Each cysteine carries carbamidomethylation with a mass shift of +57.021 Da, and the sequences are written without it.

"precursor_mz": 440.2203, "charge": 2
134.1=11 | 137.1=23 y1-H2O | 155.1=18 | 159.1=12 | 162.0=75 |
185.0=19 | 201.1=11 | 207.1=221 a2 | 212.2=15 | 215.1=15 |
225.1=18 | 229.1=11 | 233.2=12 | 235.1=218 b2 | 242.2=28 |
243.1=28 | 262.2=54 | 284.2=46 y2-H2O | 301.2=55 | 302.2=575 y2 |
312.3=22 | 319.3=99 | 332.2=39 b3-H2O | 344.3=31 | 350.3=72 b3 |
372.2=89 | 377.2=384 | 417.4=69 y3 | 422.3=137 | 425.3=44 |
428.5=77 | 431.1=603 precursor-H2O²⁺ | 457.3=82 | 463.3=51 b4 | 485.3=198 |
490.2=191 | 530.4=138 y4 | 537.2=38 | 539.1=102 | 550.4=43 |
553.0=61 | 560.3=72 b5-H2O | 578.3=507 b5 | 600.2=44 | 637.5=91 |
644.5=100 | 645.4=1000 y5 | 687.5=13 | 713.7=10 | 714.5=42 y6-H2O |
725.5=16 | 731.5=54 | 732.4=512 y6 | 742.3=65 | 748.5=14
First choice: FSDLDFK[+8.0142] (prob. 99%)
Elemental formula: C35[13C]6H58N6[15N]2O13 | Monoisotopic mass: 878.4265 Da | Precursor error: -0.6 ppm | Matched intensity: 64% | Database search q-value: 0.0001 | Protein match: D-isomer specific 2-hydroxyacid dehydrogenase family protein (NWMN_1754, A0A0H3KDL7) | Residues: 20-26 | Precursor neutral mass: 878.426 Da | Order not shown by the fragments: F6-K7

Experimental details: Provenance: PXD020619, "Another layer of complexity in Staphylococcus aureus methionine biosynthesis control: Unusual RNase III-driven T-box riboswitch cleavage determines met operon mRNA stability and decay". Species of origin: Staphylococcus aureus subsp. aureus str. Newman. The sample: strain: Newman; material: cells; medium: chemically defined medium without methionine; treatment: methionine addition after methionine deprivation; dose: 10 mM methionine. Protease for the digest: trypsin. Low-resolution MS/MS; allow 0.5 m/z on fragment masses.